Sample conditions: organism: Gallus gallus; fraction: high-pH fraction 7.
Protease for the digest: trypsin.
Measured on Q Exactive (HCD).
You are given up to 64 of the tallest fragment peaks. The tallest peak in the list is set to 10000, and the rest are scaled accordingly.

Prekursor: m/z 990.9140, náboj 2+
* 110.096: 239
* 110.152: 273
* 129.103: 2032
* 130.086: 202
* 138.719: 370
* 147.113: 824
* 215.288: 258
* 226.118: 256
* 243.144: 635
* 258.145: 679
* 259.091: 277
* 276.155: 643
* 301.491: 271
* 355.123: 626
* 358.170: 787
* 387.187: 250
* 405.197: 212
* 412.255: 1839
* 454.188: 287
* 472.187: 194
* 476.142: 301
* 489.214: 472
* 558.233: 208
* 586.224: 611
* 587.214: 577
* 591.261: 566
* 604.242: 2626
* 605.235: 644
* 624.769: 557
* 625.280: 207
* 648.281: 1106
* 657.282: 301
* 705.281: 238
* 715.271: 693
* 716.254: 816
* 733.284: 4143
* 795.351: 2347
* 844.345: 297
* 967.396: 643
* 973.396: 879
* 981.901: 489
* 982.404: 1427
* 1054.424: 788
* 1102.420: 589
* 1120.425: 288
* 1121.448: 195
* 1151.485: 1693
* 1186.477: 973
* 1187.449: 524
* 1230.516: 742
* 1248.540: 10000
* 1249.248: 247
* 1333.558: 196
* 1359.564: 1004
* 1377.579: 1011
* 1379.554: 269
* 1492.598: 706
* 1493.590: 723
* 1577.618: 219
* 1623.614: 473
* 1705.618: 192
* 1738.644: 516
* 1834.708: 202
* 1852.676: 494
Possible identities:
* KNDMDEPPSGDFGGEEEK [very strong, 99%]
Modified residues: none
Mass error: +4.0 ppm
Backbone bonds with an ion: 14 of 17
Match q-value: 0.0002
From protein: Chromodomain-helicase-DNA-binding protein 4 (CHD4, A0A8V0ZGB8)
Location: 571-588
Taxon: Gallus gallus
Precursor neutral mass: 1979.813 Da
Residues the ladder does not order: K1-N2, G10-D11, G14-E15
Fragment assignments: 147.113 -> y1, 276.155 -> y2, 405.197 -> y3, 591.261 -> y5, 648.281 -> y6, 795.351 -> y7, 967.396 -> y9, 1054.424 -> y10, 1151.485 -> y11, 1248.540 -> y12, 624.769 -> y12(2+), 1377.579 -> y13, 1492.598 -> y14, 1738.644 -> y16, 243.144 -> b2, 358.170 -> b3, 489.214 -> b4, 604.242 -> b5, 733.284 -> b6, 1186.477 -> b11, 1333.558 -> b12, 1834.708 -> b17, 129.103 -> y1-H2O, 130.086 -> y1-NH3, 258.145 -> y2-H2O, 387.187 -> y3-H2O, 1230.516 -> y12-H2O, 1359.564 -> y13-H2O, 226.118 -> b2-NH3, 472.187 -> b4-NH3, 586.224 -> b5-H2O, 587.214 -> b5-NH3, 715.271 -> b6-H2O, 716.254 -> b6-NH3, 844.345 -> b16-H2O(2+), 705.281 -> a6, 981.901 -> parent-H2O(2+), 982.404 -> parent-NH3(2+), 259.091 -> int(EE), 476.142 -> int(NDMD), 1493.590 -> y14 13C